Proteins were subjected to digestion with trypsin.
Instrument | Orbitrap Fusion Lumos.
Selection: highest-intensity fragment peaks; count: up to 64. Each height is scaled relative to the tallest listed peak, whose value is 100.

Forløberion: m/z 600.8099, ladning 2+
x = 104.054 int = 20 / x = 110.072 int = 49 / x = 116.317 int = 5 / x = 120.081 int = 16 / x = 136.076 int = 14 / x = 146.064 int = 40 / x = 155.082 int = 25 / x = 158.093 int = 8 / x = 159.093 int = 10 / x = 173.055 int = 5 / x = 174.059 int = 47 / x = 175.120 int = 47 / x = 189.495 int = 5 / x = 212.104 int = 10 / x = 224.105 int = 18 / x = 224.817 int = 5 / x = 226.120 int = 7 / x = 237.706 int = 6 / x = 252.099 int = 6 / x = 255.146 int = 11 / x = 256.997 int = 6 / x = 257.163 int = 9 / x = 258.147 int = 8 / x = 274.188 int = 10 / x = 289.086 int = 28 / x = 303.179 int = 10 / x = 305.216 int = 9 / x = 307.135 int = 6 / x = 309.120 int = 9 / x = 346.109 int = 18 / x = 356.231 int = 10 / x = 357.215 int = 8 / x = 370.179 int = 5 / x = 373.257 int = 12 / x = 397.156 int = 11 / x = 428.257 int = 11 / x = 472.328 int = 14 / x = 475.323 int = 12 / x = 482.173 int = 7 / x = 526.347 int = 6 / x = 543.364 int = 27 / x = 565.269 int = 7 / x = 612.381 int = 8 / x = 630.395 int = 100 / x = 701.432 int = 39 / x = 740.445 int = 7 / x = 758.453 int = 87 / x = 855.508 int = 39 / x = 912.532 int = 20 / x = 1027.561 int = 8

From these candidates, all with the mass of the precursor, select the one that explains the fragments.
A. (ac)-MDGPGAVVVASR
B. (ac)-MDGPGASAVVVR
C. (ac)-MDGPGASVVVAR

Option B, (ac)-MDGPGASAVVVR. b and y ions that find a matching peak: 11 for A, 15 for B and 12 for C.

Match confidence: 99%
Ions assigned:
y1	175.120
y2	274.188
y3	373.257
y4	472.328
y5	543.364
y6	630.395
y7	701.432
y8	758.453
y9	855.508
y9++	428.257
y10	912.532
y11	1027.561
b1	174.059
b2	289.086
b3	346.109
y1-NH3	158.093
y2-NH3	257.163
y3-NH3	356.231
y6-H2O	612.381
y8-H2O	740.445
b5-H2O	482.173
a1	146.064
internal GP	155.082
internal DG	173.055
internal GPG	212.104
internal PGA	226.120
internal SAV	258.147
internal SAVV	357.215
immonium M	104.054